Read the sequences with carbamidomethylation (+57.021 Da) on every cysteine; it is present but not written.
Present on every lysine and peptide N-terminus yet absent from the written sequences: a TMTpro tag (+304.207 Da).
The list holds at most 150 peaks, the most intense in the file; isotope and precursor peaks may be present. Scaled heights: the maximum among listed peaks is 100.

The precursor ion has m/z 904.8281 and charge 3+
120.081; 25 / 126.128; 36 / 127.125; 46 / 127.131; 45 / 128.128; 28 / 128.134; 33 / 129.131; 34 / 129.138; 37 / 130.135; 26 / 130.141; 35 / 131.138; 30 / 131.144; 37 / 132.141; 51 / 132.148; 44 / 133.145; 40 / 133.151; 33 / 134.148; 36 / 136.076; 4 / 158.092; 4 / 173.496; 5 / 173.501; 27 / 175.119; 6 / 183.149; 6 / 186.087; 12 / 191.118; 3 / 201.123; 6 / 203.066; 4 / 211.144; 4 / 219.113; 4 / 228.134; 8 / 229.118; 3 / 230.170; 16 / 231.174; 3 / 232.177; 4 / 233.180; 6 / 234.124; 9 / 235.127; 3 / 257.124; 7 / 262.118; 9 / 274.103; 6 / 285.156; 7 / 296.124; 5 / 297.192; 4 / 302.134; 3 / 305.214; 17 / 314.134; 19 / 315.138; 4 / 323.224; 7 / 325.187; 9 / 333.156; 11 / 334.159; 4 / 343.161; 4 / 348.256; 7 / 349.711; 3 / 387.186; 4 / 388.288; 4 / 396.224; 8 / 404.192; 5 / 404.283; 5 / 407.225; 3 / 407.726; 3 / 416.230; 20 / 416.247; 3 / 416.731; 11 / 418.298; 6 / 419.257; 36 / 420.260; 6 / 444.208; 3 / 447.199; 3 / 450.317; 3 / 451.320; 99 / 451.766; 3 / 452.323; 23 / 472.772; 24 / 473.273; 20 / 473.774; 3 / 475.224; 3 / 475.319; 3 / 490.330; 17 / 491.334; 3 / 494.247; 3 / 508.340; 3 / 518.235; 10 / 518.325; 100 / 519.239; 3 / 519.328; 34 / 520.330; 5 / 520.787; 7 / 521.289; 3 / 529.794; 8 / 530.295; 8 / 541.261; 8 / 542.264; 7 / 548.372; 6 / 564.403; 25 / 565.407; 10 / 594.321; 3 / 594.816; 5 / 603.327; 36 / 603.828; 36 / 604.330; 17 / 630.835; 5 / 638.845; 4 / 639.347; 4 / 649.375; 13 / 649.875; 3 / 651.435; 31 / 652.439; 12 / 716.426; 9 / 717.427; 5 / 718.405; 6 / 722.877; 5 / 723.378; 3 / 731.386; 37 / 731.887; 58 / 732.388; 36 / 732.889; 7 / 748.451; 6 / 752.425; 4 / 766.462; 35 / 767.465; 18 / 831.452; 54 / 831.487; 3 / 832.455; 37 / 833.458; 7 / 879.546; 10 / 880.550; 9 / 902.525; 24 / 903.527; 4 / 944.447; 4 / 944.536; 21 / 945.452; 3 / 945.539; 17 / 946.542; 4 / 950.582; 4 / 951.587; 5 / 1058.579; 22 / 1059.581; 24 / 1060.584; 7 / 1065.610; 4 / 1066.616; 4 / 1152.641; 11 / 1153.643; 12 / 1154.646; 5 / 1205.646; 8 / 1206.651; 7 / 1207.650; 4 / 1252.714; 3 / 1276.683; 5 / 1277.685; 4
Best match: NVPTDINFANAVSDALDSLK
Confidence: 99%
Modifications: only the fixed ones
Formula: C107[13C]14H196N26[15N]4O39
Error: -0.1 ppm
Intensity explained: 73%
Bonds covered: 16 of 19
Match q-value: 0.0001
Source protein: Glycerophosphocholine cholinephosphodiesterase ENPP6 (Enpp6, B0BND0)
Position in protein: 159-178
Taxon: Rattus norvegicus
Measured neutral mass: 2711.462 Da
Order not fixed by the main ion series: P3-T4, N10-V12
Annotated peaks: 451.320 is y1, 564.403 is y2, 651.435 is y3, 766.462 is y4, 879.546 is y5, 950.582 is y6, 1065.610 is y7, 1152.641 is y8, 732.388 is y18+++, 419.257 is b1, 518.325 is b2, 716.426 is b4, 831.452 is b5, 944.536 is b6, 1058.579 is b7, 1205.646 is b8, 1276.683 is b9, 748.451 is y4-H2O, 490.330 is a2, 158.092 is internal AN-CO, 186.087 is internal AN, 191.118 is internal FA-CO, 201.123 is internal SL, 203.066 is internal SD, 219.113 is internal FA, 228.134 is internal IN, 229.118 is internal DI, 234.124 is internal NF-CO, 257.124 is internal ANA, 262.118 is internal NF, 274.103 is internal SDA, 285.156 is internal NAV, 296.124 is internal PTD-H2O, 302.134 is internal VSD, 314.134 is internal PTD, 333.156 is internal NFA, 343.161 is internal DIN, 387.186 is internal SDAL, 404.192 is internal FANA, 444.208 is internal TDIN, 447.199 is internal NFAN, 541.261 is internal PTDIN, 120.081 is imm F, 305.214 is intact tag, 126.128 is tag reporter, 127.125 is tag reporter, 127.131 is tag reporter, 128.128 is tag reporter, 128.134 is tag reporter, 129.131 is tag reporter, 129.138 is tag reporter, 130.135 is tag reporter, 130.141 is tag reporter, 131.138 is tag reporter, 131.144 is tag reporter, 132.141 is tag reporter, 132.148 is tag reporter, 133.145 is tag reporter, 133.151 is tag reporter, 134.148 is tag reporter, 235.127 is internal NF-CO M+1, 315.138 is internal PTD M+1, 334.159 is internal NFA M+1, 420.260 is b1 M+1, 452.323 is y1 M+1, 491.334 is a2 M+1, 519.328 is b2 M+1, 520.330 is b2 M+2, 565.407 is y2 M+1, 652.439 is y3 M+1, 717.427 is b4 M+1, 767.465 is y4 M+1, 832.455 is b5 M+1, 833.458 is b5 M+2, 880.550 is y5 M+1, 945.539 is b6 M+1, 946.542 is b6 M+2, 1059.581 is b7 M+1, 1060.584 is b7 M+2, 1066.616 is y7 M+1, 1153.643 is y8 M+1, 1154.646 is y8 M+2, 1206.651 is b8 M+1, 1207.650 is b8 M+2, 1277.685 is b9 M+1

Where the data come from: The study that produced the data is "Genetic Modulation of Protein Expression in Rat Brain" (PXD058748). The sample comes from Rattus norvegicus. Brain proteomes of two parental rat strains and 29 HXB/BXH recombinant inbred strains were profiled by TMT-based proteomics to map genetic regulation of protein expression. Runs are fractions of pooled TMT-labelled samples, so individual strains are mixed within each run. Recorded for this sample: material: whole brain. Peptides were produced with trypsin as the protease. The measurements used Orbitrap Fusion as the mass spectrometer and HCD for fragmentation.